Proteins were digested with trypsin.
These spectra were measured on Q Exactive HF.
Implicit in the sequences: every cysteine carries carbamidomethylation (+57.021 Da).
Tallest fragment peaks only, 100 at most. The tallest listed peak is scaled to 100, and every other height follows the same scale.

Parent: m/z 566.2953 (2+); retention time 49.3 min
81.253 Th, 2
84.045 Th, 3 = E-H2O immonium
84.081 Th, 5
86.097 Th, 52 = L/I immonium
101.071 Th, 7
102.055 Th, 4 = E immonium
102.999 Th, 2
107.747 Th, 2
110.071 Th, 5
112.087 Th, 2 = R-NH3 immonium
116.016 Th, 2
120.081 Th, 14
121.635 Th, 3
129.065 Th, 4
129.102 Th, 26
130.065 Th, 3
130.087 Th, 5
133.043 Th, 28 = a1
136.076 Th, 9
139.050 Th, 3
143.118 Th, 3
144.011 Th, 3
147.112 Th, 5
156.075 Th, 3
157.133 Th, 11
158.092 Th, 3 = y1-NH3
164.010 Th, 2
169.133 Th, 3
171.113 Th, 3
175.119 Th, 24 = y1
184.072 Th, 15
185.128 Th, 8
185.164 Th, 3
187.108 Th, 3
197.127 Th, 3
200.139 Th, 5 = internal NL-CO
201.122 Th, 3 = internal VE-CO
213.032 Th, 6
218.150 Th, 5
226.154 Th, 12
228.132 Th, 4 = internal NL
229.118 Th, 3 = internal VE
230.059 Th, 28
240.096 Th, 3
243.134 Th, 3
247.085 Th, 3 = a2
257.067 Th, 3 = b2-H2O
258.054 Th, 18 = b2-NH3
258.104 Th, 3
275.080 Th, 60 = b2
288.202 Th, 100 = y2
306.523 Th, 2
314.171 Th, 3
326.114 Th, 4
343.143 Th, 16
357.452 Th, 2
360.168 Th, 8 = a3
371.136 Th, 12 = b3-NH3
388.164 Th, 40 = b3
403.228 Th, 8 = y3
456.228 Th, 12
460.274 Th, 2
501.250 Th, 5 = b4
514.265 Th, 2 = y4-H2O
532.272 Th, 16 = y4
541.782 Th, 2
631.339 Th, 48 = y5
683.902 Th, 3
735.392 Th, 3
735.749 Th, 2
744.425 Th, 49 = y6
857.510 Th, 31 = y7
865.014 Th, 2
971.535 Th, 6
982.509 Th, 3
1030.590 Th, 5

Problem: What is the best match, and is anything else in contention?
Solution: CNLLVEDIR (99%)

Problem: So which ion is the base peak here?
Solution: Peak m/z 288.202 -> y2: the last 2 residues (IR), charge 1+.

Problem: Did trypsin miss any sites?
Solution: Zero.

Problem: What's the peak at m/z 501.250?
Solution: The ion at m/z 501.250 is b4, corresponding to the first 4 residues (CNLL), charge 1+.

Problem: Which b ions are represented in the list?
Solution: b2, b3 and b4.